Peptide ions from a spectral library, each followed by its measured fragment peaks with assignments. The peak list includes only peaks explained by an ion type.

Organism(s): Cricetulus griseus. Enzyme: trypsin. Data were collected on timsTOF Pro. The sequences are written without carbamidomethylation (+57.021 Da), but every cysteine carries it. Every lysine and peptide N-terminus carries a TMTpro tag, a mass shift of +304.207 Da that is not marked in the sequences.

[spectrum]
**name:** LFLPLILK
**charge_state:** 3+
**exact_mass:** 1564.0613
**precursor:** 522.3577
- 120.083	26 <imm(F)>
- 390.304	15 <a1>
- 418.297	51 <b1>
- 451.321	23 <y1>
- 537.371	17 <a2>
- 564.400	32 <y2>
- 565.364	100 <b2>
- 650.452	21 <a3>
- 677.487	8 <y3>
- 678.450	82 <b3>
- 775.500	2 <b4>
- 790.565	4 <y4>
- 887.624	1 <y5>
- 888.588	4 <b5>
Probability: 99%